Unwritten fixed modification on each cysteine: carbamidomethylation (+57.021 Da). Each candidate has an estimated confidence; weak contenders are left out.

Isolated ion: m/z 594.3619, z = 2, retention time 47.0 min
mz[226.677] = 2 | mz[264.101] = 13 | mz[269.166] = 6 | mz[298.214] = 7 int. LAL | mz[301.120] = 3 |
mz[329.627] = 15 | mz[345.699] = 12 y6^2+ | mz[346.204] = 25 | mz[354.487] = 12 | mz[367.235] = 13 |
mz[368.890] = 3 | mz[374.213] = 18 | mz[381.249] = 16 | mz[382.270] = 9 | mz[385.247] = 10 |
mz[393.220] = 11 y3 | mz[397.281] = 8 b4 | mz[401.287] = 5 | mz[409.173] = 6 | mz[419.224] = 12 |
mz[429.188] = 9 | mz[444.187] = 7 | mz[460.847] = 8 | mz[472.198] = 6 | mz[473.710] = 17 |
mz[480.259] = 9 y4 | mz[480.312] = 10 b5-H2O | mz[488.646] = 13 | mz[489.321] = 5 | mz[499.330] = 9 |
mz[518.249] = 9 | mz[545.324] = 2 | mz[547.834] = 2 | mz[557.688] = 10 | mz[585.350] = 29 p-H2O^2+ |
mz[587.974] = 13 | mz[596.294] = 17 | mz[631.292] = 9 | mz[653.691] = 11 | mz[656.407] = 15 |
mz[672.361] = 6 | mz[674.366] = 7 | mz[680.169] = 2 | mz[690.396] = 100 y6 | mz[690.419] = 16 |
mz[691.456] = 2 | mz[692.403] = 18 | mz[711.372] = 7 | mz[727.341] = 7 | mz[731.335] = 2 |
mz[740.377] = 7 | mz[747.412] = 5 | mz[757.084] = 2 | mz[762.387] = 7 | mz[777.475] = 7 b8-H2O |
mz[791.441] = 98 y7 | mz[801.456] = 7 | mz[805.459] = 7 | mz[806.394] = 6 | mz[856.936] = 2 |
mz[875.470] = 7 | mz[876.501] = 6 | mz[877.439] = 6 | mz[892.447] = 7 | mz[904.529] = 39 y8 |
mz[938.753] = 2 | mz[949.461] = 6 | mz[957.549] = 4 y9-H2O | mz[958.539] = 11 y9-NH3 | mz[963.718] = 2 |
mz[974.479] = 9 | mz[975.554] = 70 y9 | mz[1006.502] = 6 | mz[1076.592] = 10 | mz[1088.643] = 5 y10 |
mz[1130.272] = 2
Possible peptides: {"VLALTPISAFR": "99%"}
PTMs: none | Precursor mass error: +1.6 ppm | Cleavages seen: 7 of 10 | Source protein: NAD kinase (nadK, P58056) | Residues: 177-187

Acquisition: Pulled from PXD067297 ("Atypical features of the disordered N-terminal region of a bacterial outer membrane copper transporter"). Species sampled: Caulobacter vibrioides NA1000. Conditions of this sample: strain: NA1000; medium: PYE. The digest was prepared with trypsin. The peptides were measured on timsTOF Pro.